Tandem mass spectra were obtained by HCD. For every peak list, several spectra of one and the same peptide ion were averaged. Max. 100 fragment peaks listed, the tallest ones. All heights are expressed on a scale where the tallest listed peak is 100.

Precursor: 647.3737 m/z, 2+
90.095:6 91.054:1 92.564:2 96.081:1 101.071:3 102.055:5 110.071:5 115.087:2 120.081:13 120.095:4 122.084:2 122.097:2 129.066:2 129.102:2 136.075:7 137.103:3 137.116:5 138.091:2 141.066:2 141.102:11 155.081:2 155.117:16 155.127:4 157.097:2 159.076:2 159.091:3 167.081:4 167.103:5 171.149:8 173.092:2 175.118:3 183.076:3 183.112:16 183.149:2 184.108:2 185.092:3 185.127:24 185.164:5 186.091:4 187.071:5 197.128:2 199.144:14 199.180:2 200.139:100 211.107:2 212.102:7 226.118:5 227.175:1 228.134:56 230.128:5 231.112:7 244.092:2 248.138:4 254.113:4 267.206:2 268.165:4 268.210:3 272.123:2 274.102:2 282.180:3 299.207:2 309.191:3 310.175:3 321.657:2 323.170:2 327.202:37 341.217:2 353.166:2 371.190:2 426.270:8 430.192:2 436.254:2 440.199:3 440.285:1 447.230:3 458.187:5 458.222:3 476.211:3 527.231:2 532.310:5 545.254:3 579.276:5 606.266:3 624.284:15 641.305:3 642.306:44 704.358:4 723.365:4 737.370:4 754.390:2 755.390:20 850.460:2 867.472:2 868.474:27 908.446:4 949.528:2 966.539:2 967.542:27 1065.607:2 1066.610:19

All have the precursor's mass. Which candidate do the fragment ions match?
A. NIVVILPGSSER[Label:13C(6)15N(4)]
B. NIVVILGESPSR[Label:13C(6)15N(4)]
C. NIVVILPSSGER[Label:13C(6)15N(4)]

Candidate C: NIVVILPSSGER[Label:13C(6)15N(4)].

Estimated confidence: confident
Labelled peaks:
mz,ion
102.055,immonium E
157.097,internal-PS-CO
159.076,internal-GE-CO
167.081,internal-PS-H2O
171.149,internal-VV-CO
185.092,internal-PS
185.127,y1+
187.071,internal-GE
199.144,internal-VV
199.180,internal-IL-CO
200.139,a2+
211.107,b2-NH3+
227.175,internal-IL
228.134,b2+
254.113,internal-PSS-H2O
272.123,internal-PSS
274.102,internal-SGE
299.207,a3+
309.191,b3-H2O+
310.175,b3-NH3+
321.657,y6++
327.202,b3+
371.190,y3+
426.270,b4+
458.187,internal-PSSGE
458.222,y4+
545.254,y5+
642.306,y6+
755.390,y7+
850.460,y8-H2O+
868.474,y8+
949.528,y9-H2O+
967.542,y9+
1066.610,y10+